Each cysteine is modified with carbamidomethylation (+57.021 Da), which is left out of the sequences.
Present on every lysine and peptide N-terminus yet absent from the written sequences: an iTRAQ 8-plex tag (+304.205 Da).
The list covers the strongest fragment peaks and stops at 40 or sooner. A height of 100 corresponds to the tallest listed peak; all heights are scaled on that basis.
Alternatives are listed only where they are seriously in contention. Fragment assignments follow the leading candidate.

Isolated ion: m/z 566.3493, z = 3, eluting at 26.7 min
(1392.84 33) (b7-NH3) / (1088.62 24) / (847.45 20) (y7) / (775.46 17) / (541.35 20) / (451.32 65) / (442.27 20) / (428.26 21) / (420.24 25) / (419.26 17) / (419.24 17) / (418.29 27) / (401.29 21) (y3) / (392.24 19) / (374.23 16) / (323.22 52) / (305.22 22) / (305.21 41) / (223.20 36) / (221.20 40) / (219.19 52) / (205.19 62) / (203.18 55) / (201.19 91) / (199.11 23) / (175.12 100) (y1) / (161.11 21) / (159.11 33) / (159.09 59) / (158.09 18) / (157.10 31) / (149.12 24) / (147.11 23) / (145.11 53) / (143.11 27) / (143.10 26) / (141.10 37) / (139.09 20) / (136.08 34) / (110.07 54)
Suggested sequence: LKETSELLR
Assignment confidence: highly likely
Theoretical neutral mass: 1696.0344 Da
From protein: Collagen alpha-4(VI) chain-like (COL6A3, A0ABI7ZRI3)
Organism: Felis catus
Neutral mass: 1696.026 Da

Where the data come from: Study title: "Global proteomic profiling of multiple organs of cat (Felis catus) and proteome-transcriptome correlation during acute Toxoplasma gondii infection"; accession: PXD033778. This one is from Felis catus. The sample: time: 7 days post-infection. The protease used was trypsin. Which instrument? TripleTOF 5600.